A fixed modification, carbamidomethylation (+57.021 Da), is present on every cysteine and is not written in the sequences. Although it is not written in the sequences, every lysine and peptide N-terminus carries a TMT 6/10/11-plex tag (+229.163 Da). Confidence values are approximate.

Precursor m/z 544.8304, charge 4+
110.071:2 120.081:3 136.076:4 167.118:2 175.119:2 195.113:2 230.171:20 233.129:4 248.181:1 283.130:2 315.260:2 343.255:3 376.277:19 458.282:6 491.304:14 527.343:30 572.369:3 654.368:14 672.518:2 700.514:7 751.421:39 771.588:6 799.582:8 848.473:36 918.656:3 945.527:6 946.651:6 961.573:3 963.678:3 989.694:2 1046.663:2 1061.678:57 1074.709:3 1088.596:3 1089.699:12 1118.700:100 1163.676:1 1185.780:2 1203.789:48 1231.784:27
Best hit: LKVFDGIPPPYDK
Reliability: 99%
PTMs: only the fixed ones | Chemical formula: C96[13C]12H169N18[15N]3O25 | Bond coverage: 12 of 12 | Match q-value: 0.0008 | Measured neutral mass: 2175.292 Da | Stretches of unproven order: none
Identified fragments:
mz,ion
376.277,y1+
491.304,y2+
654.368,y3+
751.421,y4+
848.473,y5+
945.527,y6+
343.255,b1+
700.514,b2+
799.582,b3+
946.651,b4+
1061.678,b5+
1118.700,b6+
1231.784,b7+
315.260,a1+
672.518,a2+
771.588,a3+
918.656,a4+
1203.789,a7+
167.118,int(PP-CO)
195.113,int(PP)
120.081,immonium F
136.076,immonium Y
230.171,tag ion

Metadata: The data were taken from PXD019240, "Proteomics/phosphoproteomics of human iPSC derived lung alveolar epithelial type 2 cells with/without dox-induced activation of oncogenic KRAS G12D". The sample material stems from Homo sapiens. Experimental condition: strain: iPSC line with NKX2-1 GFP and SFTPC tdTomato reporters; material: iPSC-derived alveolar epithelial type 2 cells; genotype: doxycycline-inducible KRAS G12D in AAVS1; extract: whole proteome; tmt mix: doxycycline vs vehicle. The digestion used trypsin. The mass spectrometer used for acquisition was Q Exactive HF-X. Charge deconvolution was applied to those fragments whose charge was readable.